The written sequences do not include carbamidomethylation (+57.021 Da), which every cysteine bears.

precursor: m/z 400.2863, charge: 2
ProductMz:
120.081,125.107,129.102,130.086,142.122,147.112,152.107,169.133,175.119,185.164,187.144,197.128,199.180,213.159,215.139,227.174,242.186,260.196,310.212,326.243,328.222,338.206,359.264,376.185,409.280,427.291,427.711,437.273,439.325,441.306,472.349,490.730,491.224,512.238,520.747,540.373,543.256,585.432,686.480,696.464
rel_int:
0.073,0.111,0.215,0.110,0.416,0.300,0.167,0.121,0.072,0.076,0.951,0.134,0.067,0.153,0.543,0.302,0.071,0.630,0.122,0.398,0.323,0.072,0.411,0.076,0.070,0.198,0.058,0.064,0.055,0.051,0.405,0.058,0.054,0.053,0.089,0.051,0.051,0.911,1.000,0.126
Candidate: LTLLVLK (99%)
Formula: C39H74N8O9; Theoretical neutral mass: 798.5579 Da; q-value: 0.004; Protein: Conserved oligomeric Golgi complex subunit 5 (AXG93_2145s1930, A0A176VZR9); Protein positions: 522-528; Protein's organism: Marchantia polymorpha; Precursor neutral mass: 798.558 Da; Residues whose order the peaks leave open: none
Identified fragments:
129.102	y1-H2O
130.086	y1-NH3
147.112	y1
185.164	internal-LV-CO
187.144	a2
197.128	b2-H2O
199.180	internal-LL-CO
213.159	internal-LV
215.139	b2
227.174	internal-LL
242.186	y2-H2O
260.196	y2
310.212	b3-H2O
326.243	internal-LLV
328.222	b3
359.264	y3
427.291	internal-TLLV
439.325	internal-LLVL
441.306	b4
472.349	y4
540.373	b5
585.432	y5
686.480	y6

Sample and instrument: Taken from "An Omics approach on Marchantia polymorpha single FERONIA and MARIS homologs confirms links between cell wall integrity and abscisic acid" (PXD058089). Species of origin: Marchantia polymorpha. The sample: run type: fraction series; material: thallus with rhizoids; pooled conditions: Tak-1, Tak-2, Mpfer-1, Mpmri-1; extract: strong cation exchange fractionation; fraction: SCX fraction 8. Proteins were cut into peptides with trypsin. Acquisition: HCD on Q Exactive Plus.